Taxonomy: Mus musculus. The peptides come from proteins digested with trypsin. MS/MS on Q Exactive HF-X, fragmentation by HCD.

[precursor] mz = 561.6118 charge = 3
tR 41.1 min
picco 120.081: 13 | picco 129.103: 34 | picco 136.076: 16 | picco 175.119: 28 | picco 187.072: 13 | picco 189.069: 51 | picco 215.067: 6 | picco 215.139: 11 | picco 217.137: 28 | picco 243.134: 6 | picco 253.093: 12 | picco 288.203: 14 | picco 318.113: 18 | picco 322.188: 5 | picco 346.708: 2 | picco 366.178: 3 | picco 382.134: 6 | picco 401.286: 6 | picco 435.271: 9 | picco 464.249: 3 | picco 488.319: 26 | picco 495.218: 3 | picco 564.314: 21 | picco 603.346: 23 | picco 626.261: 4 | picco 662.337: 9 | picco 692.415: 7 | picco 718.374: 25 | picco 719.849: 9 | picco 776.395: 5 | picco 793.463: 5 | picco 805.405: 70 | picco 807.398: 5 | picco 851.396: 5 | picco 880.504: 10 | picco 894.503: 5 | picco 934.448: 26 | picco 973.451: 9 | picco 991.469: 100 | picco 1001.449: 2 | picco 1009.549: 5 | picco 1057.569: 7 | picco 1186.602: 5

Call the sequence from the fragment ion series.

The 3+ precursor ion, m/z 561.6118, has neutral mass 1681.814 Da.

With water plus a proton (19.018) as the starting point, the y ladder from the C-terminus reads:
y1 175.119: +156.101 = R
y2 322.188: +147.069 = F
y3 435.271: +113.083 = L/I
y4 564.314: +129.043 = E
y5 692.415: +128.101 = K
y6 793.463: +101.048 = T
y7 894.503: +101.040 = T
y8 1057.569: +163.066 = Y
y9 1186.602: +129.033 = E
MH+ exceeds the last y ion by 496.22, corresponding to residues not identified by this step

Putting the steps together: <gap 496.22>EYTTKELFR. This is not a full sequence. Mass does not tell L from I, so L stands for either.

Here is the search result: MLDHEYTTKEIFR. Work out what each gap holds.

MLDH weighs 496.210, for the gap of 496.22.
The peptide's calculated mass is 1681.813 Da.

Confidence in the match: high
Ion assignments: F immonium (120.081), Y immonium (136.076), y1 (175.119), a2 (217.137), y2 (322.188), y5++ (346.708), int LDH (366.178), int DHE (382.134), y3 (435.271), int LDHE (495.218), y4 (564.314), b5 (626.261), y10++ (662.337), y5 (692.415), y11++ (719.849), y12++ (776.395), y6 (793.463), y7 (894.503), y8 (1057.569), y9 (1186.602)